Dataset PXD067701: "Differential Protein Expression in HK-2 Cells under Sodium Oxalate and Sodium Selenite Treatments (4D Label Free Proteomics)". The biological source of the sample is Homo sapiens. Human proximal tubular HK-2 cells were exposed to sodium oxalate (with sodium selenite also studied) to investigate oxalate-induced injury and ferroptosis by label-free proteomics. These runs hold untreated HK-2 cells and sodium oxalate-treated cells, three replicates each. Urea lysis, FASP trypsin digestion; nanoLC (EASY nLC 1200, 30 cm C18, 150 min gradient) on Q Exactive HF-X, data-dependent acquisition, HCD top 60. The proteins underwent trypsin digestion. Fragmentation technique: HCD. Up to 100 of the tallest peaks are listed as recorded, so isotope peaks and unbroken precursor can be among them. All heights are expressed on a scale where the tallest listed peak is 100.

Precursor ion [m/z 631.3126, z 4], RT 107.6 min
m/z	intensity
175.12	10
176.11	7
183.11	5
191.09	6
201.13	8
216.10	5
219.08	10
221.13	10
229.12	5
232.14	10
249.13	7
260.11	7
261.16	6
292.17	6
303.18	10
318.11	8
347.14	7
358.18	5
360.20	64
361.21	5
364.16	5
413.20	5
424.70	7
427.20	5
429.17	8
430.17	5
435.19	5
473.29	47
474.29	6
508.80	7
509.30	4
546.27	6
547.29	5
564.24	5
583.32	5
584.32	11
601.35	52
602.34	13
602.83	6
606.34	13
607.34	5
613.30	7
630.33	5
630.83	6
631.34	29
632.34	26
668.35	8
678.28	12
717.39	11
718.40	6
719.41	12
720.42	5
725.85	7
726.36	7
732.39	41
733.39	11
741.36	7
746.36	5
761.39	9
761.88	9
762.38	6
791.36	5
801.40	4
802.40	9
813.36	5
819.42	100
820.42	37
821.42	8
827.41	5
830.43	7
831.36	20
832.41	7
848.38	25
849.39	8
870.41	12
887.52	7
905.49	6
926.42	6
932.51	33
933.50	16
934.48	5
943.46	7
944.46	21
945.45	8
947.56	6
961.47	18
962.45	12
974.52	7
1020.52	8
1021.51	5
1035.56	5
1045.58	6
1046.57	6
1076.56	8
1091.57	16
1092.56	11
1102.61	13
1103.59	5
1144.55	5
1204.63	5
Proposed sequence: ITHFNQEMADMIADSLKDDLSK
Conf.: probable, 90%
PTMs: none
Theoretical neutral mass: 2521.1829 Da
Precursor error: +15.2 ppm
Backbone bonds with an ion: 10 of 21
Measured neutral mass: 2521.221 Da
Cleavage: one end was not made by the enzyme
Order not shown by the fragments: I1-N5, S15-K22
Explained peaks: 905.49 -> y8, 1020.52 -> y9, 1091.57 -> y10, 546.27 -> y10++, 1204.63 -> y11, 602.83 -> y11++, 668.35 -> y12++, 725.85 -> y13++, 761.39 -> y14++, 613.30 -> b5, 741.36 -> b6, 870.41 -> b7, 427.20 -> b7-NH3++, 726.36 -> y13++ isotope